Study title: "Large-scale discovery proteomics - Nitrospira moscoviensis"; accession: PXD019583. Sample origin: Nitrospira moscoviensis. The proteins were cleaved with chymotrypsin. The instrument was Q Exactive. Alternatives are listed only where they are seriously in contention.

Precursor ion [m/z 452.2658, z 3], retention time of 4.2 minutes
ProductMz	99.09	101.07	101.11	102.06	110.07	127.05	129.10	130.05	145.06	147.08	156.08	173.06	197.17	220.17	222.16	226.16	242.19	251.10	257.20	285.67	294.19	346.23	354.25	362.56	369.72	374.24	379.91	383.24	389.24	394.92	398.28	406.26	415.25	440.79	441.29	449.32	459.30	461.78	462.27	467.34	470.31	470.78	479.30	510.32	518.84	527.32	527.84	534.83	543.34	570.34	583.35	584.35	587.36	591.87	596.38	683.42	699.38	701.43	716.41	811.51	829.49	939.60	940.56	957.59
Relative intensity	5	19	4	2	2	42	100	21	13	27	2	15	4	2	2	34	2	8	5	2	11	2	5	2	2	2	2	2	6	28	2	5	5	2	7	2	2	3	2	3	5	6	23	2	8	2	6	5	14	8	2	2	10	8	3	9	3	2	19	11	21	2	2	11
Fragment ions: 147.08: y1 +Q, 374.24: y3 +VK, 587.36: y5 +GR, 294.19: y5++, 716.41: y6 +E, 829.49: y7 +I, 415.25: y7++, 957.59: y8 +K, 479.30: y8++, 543.34: y9++ +K, 362.56: y9+++, 591.87: y10++ +P, 394.92: y10+++, 173.06: b2 +GD, 130.05: y1-NH3, 570.34: y5-NH3, 285.67: y5-NH3++, 699.38: y6-NH3, 940.56: y8-NH3, 470.78: y8-NH3++, 534.83: y9-NH3++, 583.35: y10-NH3++, 145.06: a2, 354.25: internal-PKK, 441.29: internal-GRVK, 467.34: internal-PKKI, 596.38: internal-PKKIE, 101.07: Imm-Q, 101.11: Imm-K, 102.06: Imm-E
Likeliest peptide: GDPKKIEGRVKQ
ID confidence: confident
Chemical formula: C58H103N19O18 | Explained intensity: 51% | Bonds covered: 8 of 11 | Protein match: Chaperonin GroEL (groEL, A0A0K2G9S5) | Species: Nitrospira moscoviensis | Neutral mass: 1353.776 Da | Peptide ends: one end was not made by the enzyme | Order not fixed by the main ion series: G1-D2, G8-R9, V10-K11